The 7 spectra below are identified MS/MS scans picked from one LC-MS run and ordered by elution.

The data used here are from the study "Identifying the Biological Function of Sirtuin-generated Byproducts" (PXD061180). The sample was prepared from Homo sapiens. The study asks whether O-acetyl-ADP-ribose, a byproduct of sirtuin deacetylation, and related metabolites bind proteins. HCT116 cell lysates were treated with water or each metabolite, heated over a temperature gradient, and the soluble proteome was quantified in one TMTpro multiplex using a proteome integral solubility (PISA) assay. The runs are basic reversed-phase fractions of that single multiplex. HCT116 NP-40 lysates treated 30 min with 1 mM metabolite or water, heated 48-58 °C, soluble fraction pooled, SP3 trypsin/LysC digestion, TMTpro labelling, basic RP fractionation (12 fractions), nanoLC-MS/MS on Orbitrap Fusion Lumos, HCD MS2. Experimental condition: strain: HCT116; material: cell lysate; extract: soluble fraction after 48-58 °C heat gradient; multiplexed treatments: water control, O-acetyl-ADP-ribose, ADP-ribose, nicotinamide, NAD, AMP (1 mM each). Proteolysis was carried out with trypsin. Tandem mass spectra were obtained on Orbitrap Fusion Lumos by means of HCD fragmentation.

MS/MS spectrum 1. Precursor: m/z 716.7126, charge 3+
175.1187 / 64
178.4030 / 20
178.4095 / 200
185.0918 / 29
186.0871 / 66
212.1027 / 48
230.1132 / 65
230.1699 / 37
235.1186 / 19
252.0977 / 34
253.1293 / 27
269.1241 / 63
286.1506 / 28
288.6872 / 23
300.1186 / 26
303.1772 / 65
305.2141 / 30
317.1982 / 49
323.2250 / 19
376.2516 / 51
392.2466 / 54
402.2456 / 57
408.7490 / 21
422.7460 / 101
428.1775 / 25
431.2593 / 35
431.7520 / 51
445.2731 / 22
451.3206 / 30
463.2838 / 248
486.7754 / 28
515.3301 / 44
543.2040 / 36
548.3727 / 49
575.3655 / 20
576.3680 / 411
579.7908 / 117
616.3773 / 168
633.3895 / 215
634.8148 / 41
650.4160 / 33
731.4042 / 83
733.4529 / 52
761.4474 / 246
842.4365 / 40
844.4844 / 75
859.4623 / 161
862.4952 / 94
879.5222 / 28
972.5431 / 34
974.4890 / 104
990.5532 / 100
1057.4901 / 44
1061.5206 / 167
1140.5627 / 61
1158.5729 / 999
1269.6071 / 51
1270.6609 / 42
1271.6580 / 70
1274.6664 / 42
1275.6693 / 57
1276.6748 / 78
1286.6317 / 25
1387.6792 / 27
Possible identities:
1. [TMTpro]-SALGQTQPSDQDTLVQR, 99%
Ion assignments:
175.1187 / 64 y_1
178.4030 / 20 unassigned
178.4095 / 200 unassigned
185.0918 / 29 internal-PS
186.0871 / 66 internal-GQ
212.1027 / 48 internal-QT-H2O
230.1132 / 65 internal-QT
230.1699 / 37 unassigned
235.1186 / 19 unassigned
252.0977 / 34 unassigned
253.1293 / 27 unassigned
269.1241 / 63 unassigned
286.1506 / 28 y_2-NH3
288.6872 / 23 unassigned
300.1186 / 26 internal-PSD
303.1772 / 65 y_2
305.2141 / 30 tag ion
317.1982 / 49 unassigned
323.2250 / 19 unassigned
376.2516 / 51 unassigned
392.2466 / 54 b_1
402.2456 / 57 y_3
408.7490 / 21 unassigned
422.7460 / 101 unassigned
428.1775 / 25 internal-QPSD
431.2593 / 35 unassigned
431.7520 / 51 unassigned
445.2731 / 22 b_2-H2O
451.3206 / 30 unassigned
463.2838 / 248 b_2
486.7754 / 28 unassigned
515.3301 / 44 y_4
543.2040 / 36 internal-PSDQD
548.3727 / 49 a_3
575.3655 / 20 unassigned
576.3680 / 411 b_3
579.7908 / 117 y_10++
616.3773 / 168 y_5
633.3895 / 215 b_4
634.8148 / 41 y_11-H2O++
650.4160 / 33 unassigned
731.4042 / 83 y_6
733.4529 / 52 a_5
761.4474 / 246 b_5
842.4365 / 40 y_7-NH3
844.4844 / 75 b_6-H2O
859.4623 / 161 y_7
862.4952 / 94 b_6
879.5222 / 28 unassigned
972.5431 / 34 b_7-H2O
974.4890 / 104 y_8
990.5532 / 100 b_7
1057.4901 / 44 unassigned
1061.5206 / 167 y_9
1140.5627 / 61 y_10-H2O
1158.5729 / 999 y_10
1269.6071 / 51 y_11-NH3
1270.6609 / 42 unassigned
1271.6580 / 70 b_10-H2O
1274.6664 / 42 unassigned
1275.6693 / 57 unassigned
1276.6748 / 78 unassigned
1286.6317 / 25 y_11
1387.6792 / 27 y_12

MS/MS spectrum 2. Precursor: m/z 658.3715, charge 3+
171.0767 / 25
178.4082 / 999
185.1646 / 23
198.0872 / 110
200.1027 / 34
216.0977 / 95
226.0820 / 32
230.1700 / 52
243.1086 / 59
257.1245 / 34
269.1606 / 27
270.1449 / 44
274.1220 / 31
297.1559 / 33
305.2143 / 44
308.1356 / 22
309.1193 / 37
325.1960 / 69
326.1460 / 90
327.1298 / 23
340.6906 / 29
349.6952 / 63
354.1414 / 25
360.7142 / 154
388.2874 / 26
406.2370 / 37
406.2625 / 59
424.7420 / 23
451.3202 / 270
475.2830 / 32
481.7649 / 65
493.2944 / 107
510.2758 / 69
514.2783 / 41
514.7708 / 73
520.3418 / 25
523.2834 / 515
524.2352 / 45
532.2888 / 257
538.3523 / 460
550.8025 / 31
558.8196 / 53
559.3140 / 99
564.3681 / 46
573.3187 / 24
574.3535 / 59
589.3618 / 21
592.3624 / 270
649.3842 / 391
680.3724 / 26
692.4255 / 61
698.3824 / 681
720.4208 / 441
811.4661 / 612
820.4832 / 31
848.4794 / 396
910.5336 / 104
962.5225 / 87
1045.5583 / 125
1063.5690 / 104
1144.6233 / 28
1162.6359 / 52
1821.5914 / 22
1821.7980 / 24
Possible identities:
1. [TMTpro]-TSVGAQNTVIC[Carbamidomethyl]SK[TMTpro], 99%
Ion assignments:
171.0767 / 25 unassigned
178.4082 / 999 unassigned
185.1646 / 23 unassigned
198.0872 / 110 internal-NT-H2O
200.1027 / 34 internal-AQ
216.0977 / 95 internal-NT
226.0820 / 32 unassigned
230.1700 / 52 unassigned
243.1086 / 59 internal-QN
257.1245 / 34 internal-GAQ
269.1606 / 27 unassigned
270.1449 / 44 unassigned
274.1220 / 31 internal-IC[Carbamidomethyl]
297.1559 / 33 unassigned
305.2143 / 44 tag ion
308.1356 / 22 unassigned
309.1193 / 37 unassigned
325.1960 / 69 unassigned
326.1460 / 90 unassigned
327.1298 / 23 unassigned
340.6906 / 29 y_3-H2O++
349.6952 / 63 y_3++
354.1414 / 25 unassigned
360.7142 / 154 unassigned
388.2874 / 26 unassigned
406.2370 / 37 y_4++
406.2625 / 59 b_1
424.7420 / 23 unassigned
451.3202 / 270 y_1
475.2830 / 32 b_2-H2O
481.7649 / 65 unassigned
493.2944 / 107 b_2
510.2758 / 69 unassigned
514.2783 / 41 unassigned
514.7708 / 73 unassigned
520.3418 / 25 y_2-H2O
523.2834 / 515 y_12+++
524.2352 / 45 unassigned
532.2888 / 257 unassigned
538.3523 / 460 y_2
550.8025 / 31 unassigned
558.8196 / 53 unassigned
559.3140 / 99 unassigned
564.3681 / 46 a_3
573.3187 / 24 unassigned
574.3535 / 59 b_3-H2O
589.3618 / 21 unassigned
592.3624 / 270 b_3
649.3842 / 391 b_4
680.3724 / 26 y_3-H2O
692.4255 / 61 a_5
698.3824 / 681 y_3
720.4208 / 441 b_5
811.4661 / 612 y_4
820.4832 / 31 a_6
848.4794 / 396 b_6
910.5336 / 104 y_5
962.5225 / 87 b_7
1045.5583 / 125 b_8-H2O
1063.5690 / 104 b_8
1144.6233 / 28 b_9-H2O
1162.6359 / 52 b_9
1821.5914 / 22 unassigned
1821.7980 / 24 unassigned

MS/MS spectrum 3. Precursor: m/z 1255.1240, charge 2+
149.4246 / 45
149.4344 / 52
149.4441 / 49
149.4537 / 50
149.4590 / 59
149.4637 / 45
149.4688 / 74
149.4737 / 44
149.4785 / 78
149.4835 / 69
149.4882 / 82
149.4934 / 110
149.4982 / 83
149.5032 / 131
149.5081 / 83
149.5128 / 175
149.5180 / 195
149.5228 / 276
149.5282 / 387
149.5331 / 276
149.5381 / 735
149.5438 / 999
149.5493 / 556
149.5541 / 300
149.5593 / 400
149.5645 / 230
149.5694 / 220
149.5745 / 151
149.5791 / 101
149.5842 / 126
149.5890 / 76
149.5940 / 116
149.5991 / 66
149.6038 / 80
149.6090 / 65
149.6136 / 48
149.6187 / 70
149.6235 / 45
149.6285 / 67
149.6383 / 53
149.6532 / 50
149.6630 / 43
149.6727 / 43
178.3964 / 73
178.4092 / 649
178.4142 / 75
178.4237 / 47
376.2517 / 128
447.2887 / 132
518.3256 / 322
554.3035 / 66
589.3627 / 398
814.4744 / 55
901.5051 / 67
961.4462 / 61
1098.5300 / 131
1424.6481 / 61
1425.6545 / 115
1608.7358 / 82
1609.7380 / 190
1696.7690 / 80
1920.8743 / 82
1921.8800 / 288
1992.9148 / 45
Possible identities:
1. [TMTpro]-AAAAPGASPSPGGDAAWSEAGPGPR, 90%
Ion assignments:
149.4246 / 45 unassigned
149.4344 / 52 unassigned
149.4441 / 49 unassigned
149.4537 / 50 unassigned
149.4590 / 59 unassigned
149.4637 / 45 unassigned
149.4688 / 74 unassigned
149.4737 / 44 unassigned
149.4785 / 78 unassigned
149.4835 / 69 unassigned
149.4882 / 82 unassigned
149.4934 / 110 unassigned
149.4982 / 83 unassigned
149.5032 / 131 unassigned
149.5081 / 83 unassigned
149.5128 / 175 unassigned
149.5180 / 195 unassigned
149.5228 / 276 unassigned
149.5282 / 387 unassigned
149.5331 / 276 unassigned
149.5381 / 735 unassigned
149.5438 / 999 unassigned
149.5493 / 556 unassigned
149.5541 / 300 unassigned
149.5593 / 400 unassigned
149.5645 / 230 unassigned
149.5694 / 220 unassigned
149.5745 / 151 unassigned
149.5791 / 101 unassigned
149.5842 / 126 unassigned
149.5890 / 76 unassigned
149.5940 / 116 unassigned
149.5991 / 66 unassigned
149.6038 / 80 unassigned
149.6090 / 65 unassigned
149.6136 / 48 unassigned
149.6187 / 70 unassigned
149.6235 / 45 unassigned
149.6285 / 67 unassigned
149.6383 / 53 unassigned
149.6532 / 50 unassigned
149.6630 / 43 unassigned
149.6727 / 43 unassigned
178.3964 / 73 unassigned
178.4092 / 649 unassigned
178.4142 / 75 unassigned
178.4237 / 47 unassigned
376.2517 / 128 b_1
447.2887 / 132 b_2
518.3256 / 322 b_3
554.3035 / 66 y_6
589.3627 / 398 b_4
814.4744 / 55 b_7
901.5051 / 67 b_8
961.4462 / 61 unassigned
1098.5300 / 131 y_11
1424.6481 / 61 y_15
1425.6545 / 115 unassigned
1608.7358 / 82 y_17
1609.7380 / 190 unassigned
1696.7690 / 80 unassigned
1920.8743 / 82 y_21
1921.8800 / 288 unassigned
1992.9148 / 45 unassigned

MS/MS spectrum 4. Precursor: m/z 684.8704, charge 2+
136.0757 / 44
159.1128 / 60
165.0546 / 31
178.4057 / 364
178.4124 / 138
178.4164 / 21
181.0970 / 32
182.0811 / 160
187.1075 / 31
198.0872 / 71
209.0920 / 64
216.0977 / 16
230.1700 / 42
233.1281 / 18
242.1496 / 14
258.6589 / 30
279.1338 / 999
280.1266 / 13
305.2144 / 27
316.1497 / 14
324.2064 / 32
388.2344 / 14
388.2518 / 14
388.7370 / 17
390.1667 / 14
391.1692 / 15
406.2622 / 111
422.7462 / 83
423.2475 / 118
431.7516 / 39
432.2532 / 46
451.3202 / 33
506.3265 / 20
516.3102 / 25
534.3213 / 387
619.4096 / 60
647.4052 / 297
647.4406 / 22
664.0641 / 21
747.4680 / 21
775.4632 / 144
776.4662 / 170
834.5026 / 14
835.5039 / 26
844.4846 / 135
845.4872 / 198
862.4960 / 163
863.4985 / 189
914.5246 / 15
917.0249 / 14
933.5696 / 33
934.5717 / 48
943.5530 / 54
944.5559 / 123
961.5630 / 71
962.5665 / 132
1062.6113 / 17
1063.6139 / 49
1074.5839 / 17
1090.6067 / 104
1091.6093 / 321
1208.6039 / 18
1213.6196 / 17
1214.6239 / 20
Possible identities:
1. [TMTpro]-TQIQSVEPY, 99%
Ion assignments:
136.0757 / 44 immonium Y
159.1128 / 60 internal-SV-CO
165.0546 / 31 unassigned
178.4057 / 364 unassigned
178.4124 / 138 unassigned
178.4164 / 21 unassigned
181.0970 / 32 unassigned
182.0811 / 160 y_1
187.1075 / 31 internal-SV
198.0872 / 71 internal-QS-H2O
209.0920 / 64 unassigned
216.0977 / 16 internal-QS
230.1700 / 42 unassigned
233.1281 / 18 unassigned
242.1496 / 14 internal-QI
258.6589 / 30 unassigned
279.1338 / 999 y_2
280.1266 / 13 unassigned
305.2144 / 27 tag ion
316.1497 / 14 internal-SVE
324.2064 / 32 unassigned
388.2344 / 14 unassigned
388.2518 / 14 unassigned
388.7370 / 17 unassigned
390.1667 / 14 y_3-H2O
391.1692 / 15 unassigned
406.2622 / 111 b_1
422.7462 / 83 unassigned
423.2475 / 118 unassigned
431.7516 / 39 unassigned
432.2532 / 46 unassigned
451.3202 / 33 unassigned
506.3265 / 20 a_2
516.3102 / 25 b_2-H2O
534.3213 / 387 b_2
619.4096 / 60 a_3
647.4052 / 297 b_3
647.4406 / 22 unassigned
664.0641 / 21 unassigned
747.4680 / 21 a_4
775.4632 / 144 b_4
776.4662 / 170 unassigned
834.5026 / 14 a_5
835.5039 / 26 unassigned
844.4846 / 135 b_5-H2O
845.4872 / 198 unassigned
862.4960 / 163 b_5
863.4985 / 189 unassigned
914.5246 / 15 unassigned
917.0249 / 14 unassigned
933.5696 / 33 a_6
934.5717 / 48 unassigned
943.5530 / 54 b_6-H2O
944.5559 / 123 unassigned
961.5630 / 71 b_6
962.5665 / 132 unassigned
1062.6113 / 17 a_7
1063.6139 / 49 unassigned
1074.5839 / 17 unassigned
1090.6067 / 104 b_7
1091.6093 / 321 unassigned
1208.6039 / 18 unassigned
1213.6196 / 17 unassigned
1214.6239 / 20 unassigned

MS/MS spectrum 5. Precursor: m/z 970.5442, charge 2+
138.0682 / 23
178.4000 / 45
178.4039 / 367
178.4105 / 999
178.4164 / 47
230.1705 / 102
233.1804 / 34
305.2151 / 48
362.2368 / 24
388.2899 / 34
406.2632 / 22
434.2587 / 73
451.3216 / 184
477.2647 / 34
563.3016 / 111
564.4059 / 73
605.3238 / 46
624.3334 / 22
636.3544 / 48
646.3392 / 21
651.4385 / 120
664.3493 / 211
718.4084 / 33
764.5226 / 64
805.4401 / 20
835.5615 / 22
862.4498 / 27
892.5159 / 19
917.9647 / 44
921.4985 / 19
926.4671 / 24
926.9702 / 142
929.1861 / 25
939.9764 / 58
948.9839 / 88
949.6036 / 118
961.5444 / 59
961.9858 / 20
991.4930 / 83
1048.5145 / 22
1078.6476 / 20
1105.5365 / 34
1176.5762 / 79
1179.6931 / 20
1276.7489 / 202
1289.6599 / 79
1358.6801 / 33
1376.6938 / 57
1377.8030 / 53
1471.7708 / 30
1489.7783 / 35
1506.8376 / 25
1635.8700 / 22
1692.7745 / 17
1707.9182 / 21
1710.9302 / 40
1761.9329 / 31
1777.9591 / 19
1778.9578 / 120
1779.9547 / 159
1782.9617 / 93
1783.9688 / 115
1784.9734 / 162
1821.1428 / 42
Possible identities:
1. [TMTpro]-EETPTEGGALSLK[TMTpro], 99%
Ion assignments:
138.0682 / 23 unassigned
178.4000 / 45 unassigned
178.4039 / 367 unassigned
178.4105 / 999 unassigned
178.4164 / 47 unassigned
230.1705 / 102 unassigned
233.1804 / 34 unassigned
305.2151 / 48 tag ion
362.2368 / 24 unassigned
388.2899 / 34 unassigned
406.2632 / 22 a_1
434.2587 / 73 b_1
451.3216 / 184 y_1
477.2647 / 34 unassigned
563.3016 / 111 b_2
564.4059 / 73 y_2
605.3238 / 46 unassigned
624.3334 / 22 unassigned
636.3544 / 48 a_3
646.3392 / 21 b_3-H2O
651.4385 / 120 y_3
664.3493 / 211 b_3
718.4084 / 33 unassigned
764.5226 / 64 y_4
805.4401 / 20 unassigned
835.5615 / 22 y_5
862.4498 / 27 b_5
892.5159 / 19 unassigned
917.9647 / 44 unassigned
921.4985 / 19 unassigned
926.4671 / 24 unassigned
926.9702 / 142 unassigned
929.1861 / 25 unassigned
939.9764 / 58 unassigned
948.9839 / 88 unassigned
949.6036 / 118 y_7
961.5444 / 59 p-H2O++
961.9858 / 20 unassigned
991.4930 / 83 b_6
1048.5145 / 22 b_7
1078.6476 / 20 y_8
1105.5365 / 34 b_8
1176.5762 / 79 b_9
1179.6931 / 20 y_9
1276.7489 / 202 y_10
1289.6599 / 79 b_10
1358.6801 / 33 b_11-H2O
1376.6938 / 57 b_11
1377.8030 / 53 y_11
1471.7708 / 30 b_12-H2O
1489.7783 / 35 b_12
1506.8376 / 25 y_12
1635.8700 / 22 unassigned
1692.7745 / 17 unassigned
1707.9182 / 21 unassigned
1710.9302 / 40 unassigned
1761.9329 / 31 unassigned
1777.9591 / 19 unassigned
1778.9578 / 120 unassigned
1779.9547 / 159 unassigned
1782.9617 / 93 unassigned
1783.9688 / 115 unassigned
1784.9734 / 162 unassigned
1821.1428 / 42 unassigned

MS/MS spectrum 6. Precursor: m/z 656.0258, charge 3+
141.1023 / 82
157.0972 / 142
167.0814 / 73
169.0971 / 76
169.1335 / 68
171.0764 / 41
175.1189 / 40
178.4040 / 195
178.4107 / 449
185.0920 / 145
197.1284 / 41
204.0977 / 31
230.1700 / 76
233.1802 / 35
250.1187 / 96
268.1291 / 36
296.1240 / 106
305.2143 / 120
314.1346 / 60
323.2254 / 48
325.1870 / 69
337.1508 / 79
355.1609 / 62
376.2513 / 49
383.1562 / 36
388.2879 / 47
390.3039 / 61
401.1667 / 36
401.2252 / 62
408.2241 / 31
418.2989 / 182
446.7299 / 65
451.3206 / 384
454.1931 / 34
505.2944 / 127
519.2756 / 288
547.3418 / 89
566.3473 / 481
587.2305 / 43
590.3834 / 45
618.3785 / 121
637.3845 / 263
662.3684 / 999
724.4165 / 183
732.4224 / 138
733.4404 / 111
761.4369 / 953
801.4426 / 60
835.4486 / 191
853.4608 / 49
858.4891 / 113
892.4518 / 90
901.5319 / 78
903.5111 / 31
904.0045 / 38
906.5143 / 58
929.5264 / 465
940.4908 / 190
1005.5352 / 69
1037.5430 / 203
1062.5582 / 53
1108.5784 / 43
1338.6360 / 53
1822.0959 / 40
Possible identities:
1. [TMTpro]-IEDVPAPST[Formyl]SADK[TMTpro], 85%
Ion assignments:
141.1023 / 82 internal-PA-CO
157.0972 / 142 internal-PS-CO
167.0814 / 73 internal-PS-H2O
169.0971 / 76 internal-PA
169.1335 / 68 internal-VP-CO
171.0764 / 41 unassigned
175.1189 / 40 unassigned
178.4040 / 195 unassigned
178.4107 / 449 unassigned
185.0920 / 145 internal-PS
197.1284 / 41 internal-VP
204.0977 / 31 unassigned
230.1700 / 76 unassigned
233.1802 / 35 unassigned
250.1187 / 96 unassigned
268.1291 / 36 unassigned
296.1240 / 106 internal-PST[Formyl]-H2O
305.2143 / 120 tag ion
314.1346 / 60 internal-PST[Formyl]
323.2254 / 48 unassigned
325.1870 / 69 unassigned
337.1508 / 79 unassigned
355.1609 / 62 unassigned
376.2513 / 49 unassigned
383.1562 / 36 unassigned
388.2879 / 47 unassigned
390.3039 / 61 a_1
401.1667 / 36 internal-PST[Formyl]S
401.2252 / 62 unassigned
408.2241 / 31 unassigned
418.2989 / 182 b_1
446.7299 / 65 unassigned
451.3206 / 384 y_1
454.1931 / 34 unassigned
505.2944 / 127 unassigned
519.2756 / 288 y_7++
547.3418 / 89 b_2
566.3473 / 481 y_2
587.2305 / 43 internal-PST[Formyl]SAD
590.3834 / 45 unassigned
618.3785 / 121 unassigned
637.3845 / 263 y_3
662.3684 / 999 b_3
724.4165 / 183 y_4
732.4224 / 138 unassigned
733.4404 / 111 a_4
761.4369 / 953 b_4
801.4426 / 60 unassigned
835.4486 / 191 y_5-H2O
853.4608 / 49 y_5
858.4891 / 113 b_5
892.4518 / 90 unassigned
901.5319 / 78 a_6
903.5111 / 31 unassigned
904.0045 / 38 unassigned
906.5143 / 58 unassigned
929.5264 / 465 b_6
940.4908 / 190 y_6
1005.5352 / 69 unassigned
1037.5430 / 203 y_7
1062.5582 / 53 unassigned
1108.5784 / 43 y_8
1338.6360 / 53 unassigned
1822.0959 / 40 unassigned

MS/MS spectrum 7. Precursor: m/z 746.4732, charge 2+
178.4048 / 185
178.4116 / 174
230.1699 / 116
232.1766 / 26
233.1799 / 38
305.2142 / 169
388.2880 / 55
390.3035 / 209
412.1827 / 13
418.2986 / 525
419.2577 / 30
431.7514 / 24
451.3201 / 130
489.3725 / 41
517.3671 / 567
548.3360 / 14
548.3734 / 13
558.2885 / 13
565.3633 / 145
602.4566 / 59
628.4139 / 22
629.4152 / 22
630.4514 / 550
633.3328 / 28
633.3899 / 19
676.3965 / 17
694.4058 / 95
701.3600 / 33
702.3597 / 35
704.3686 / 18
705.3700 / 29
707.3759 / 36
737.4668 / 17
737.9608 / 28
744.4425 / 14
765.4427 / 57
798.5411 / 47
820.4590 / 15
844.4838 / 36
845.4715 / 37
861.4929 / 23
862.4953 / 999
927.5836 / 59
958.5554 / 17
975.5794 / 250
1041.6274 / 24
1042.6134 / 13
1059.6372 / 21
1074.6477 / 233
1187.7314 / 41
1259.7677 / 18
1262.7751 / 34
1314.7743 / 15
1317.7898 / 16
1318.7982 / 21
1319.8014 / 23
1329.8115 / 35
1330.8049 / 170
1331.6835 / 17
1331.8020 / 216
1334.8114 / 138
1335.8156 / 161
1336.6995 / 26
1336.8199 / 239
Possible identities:
1. [TMTpro]-IVLPAENK[TMTpro], 99%
Ion assignments:
178.4048 / 185 unassigned
178.4116 / 174 unassigned
230.1699 / 116 unassigned
232.1766 / 26 unassigned
233.1799 / 38 unassigned
305.2142 / 169 tag ion
388.2880 / 55 unassigned
390.3035 / 209 a_1
412.1827 / 13 internal-PAEN
418.2986 / 525 b_1
419.2577 / 30 unassigned
431.7514 / 24 y_5++
451.3201 / 130 y_1
489.3725 / 41 a_2
517.3671 / 567 b_2
548.3360 / 14 y_2-NH3
548.3734 / 13 unassigned
558.2885 / 13 unassigned
565.3633 / 145 y_2
602.4566 / 59 a_3
628.4139 / 22 unassigned
629.4152 / 22 unassigned
630.4514 / 550 b_3
633.3328 / 28 unassigned
633.3899 / 19 unassigned
676.3965 / 17 y_3-H2O
694.4058 / 95 y_3
701.3600 / 33 unassigned
702.3597 / 35 unassigned
704.3686 / 18 unassigned
705.3700 / 29 unassigned
707.3759 / 36 unassigned
737.4668 / 17 p-H2O++
737.9608 / 28 p-NH3++
744.4425 / 14 unassigned
765.4427 / 57 y_4
798.5411 / 47 b_5
820.4590 / 15 unassigned
844.4838 / 36 y_5-H2O
845.4715 / 37 y_5-NH3
861.4929 / 23 unassigned
862.4953 / 999 y_5
927.5836 / 59 b_6
958.5554 / 17 y_6-NH3
975.5794 / 250 y_6
1041.6274 / 24 b_7
1042.6134 / 13 unassigned
1059.6372 / 21 unassigned
1074.6477 / 233 y_7
1187.7314 / 41 unassigned
1259.7677 / 18 unassigned
1262.7751 / 34 unassigned
1314.7743 / 15 unassigned
1317.7898 / 16 unassigned
1318.7982 / 21 unassigned
1319.8014 / 23 unassigned
1329.8115 / 35 unassigned
1330.8049 / 170 unassigned
1331.6835 / 17 unassigned
1331.8020 / 216 unassigned
1334.8114 / 138 unassigned
1335.8156 / 161 unassigned
1336.6995 / 26 unassigned
1336.8199 / 239 unassigned